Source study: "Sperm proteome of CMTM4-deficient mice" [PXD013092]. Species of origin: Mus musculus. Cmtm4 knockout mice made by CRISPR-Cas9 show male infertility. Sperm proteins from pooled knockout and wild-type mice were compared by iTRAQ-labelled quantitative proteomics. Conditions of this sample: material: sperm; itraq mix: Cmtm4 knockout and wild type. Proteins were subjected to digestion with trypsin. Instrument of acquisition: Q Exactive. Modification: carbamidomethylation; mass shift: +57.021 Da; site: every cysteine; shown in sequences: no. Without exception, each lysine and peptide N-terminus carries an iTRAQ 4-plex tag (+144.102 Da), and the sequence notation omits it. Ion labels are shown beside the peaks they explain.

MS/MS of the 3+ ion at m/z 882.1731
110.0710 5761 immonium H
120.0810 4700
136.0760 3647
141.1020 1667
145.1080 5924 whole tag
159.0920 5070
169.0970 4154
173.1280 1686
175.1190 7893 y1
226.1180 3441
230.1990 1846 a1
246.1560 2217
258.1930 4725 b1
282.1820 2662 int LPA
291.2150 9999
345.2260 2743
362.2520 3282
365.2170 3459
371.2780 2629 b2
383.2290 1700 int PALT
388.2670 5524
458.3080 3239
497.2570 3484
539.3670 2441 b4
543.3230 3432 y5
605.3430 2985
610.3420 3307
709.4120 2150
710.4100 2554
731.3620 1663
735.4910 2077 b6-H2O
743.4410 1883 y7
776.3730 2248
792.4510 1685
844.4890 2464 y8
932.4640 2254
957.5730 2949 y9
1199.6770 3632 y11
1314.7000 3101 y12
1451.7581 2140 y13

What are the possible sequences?
  LLPALTVLDIHDNQLTSLPSAIR	very strong